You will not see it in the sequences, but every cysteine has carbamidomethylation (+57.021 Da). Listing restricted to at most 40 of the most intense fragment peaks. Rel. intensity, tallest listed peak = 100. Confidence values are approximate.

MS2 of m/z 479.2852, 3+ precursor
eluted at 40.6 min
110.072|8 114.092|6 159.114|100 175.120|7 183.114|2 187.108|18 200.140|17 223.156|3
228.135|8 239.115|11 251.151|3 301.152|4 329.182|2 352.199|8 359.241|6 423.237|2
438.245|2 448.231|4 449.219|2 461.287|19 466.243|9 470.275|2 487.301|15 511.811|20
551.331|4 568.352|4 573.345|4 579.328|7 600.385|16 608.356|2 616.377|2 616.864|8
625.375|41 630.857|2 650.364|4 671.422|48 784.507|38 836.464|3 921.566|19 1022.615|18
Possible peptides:
1) SVNITHIAIQALR, secure, 99%
Chemical formula: C63H110N20O18
Calculated monoisotopic mass: 1434.8307 Da
Intensity explained: 92%
Protein match: ELMO domain-containing protein 3 (ELMOD3, Q96FG2)
Location: 254-266
Organism: Homo sapiens
Precursor neutral mass: 1434.834 Da
Fragment assignments: 175.120 y1 +R; 359.241 y3 +AL; 487.301 y4 +Q; 600.385 y5 +I; 671.422 y6 +A; 784.507 y7 +I; 921.566 y8 +H; 461.287 y8^2+; 1022.615 y9 +T; 511.811 y9^2+; 568.352 y10^2+ +I; 625.375 y11^2+ +N; 187.108 b2 +SV; 301.152 b3 +N; 836.464 b8; 470.275 y4-NH3; 616.864 y11-NH3^2+; 159.114 a2; 200.140 internal NI-CO; 223.156 internal HI-CO; 228.135 internal NI; 239.115 internal TH; 251.151 internal HI; 329.182 internal NIT; 352.199 internal ITH; 423.237 internal THIA; 466.243 internal NITH; 110.072 imm H

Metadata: The sample under study is from Homo sapiens. Fragment ions were generated by HCD.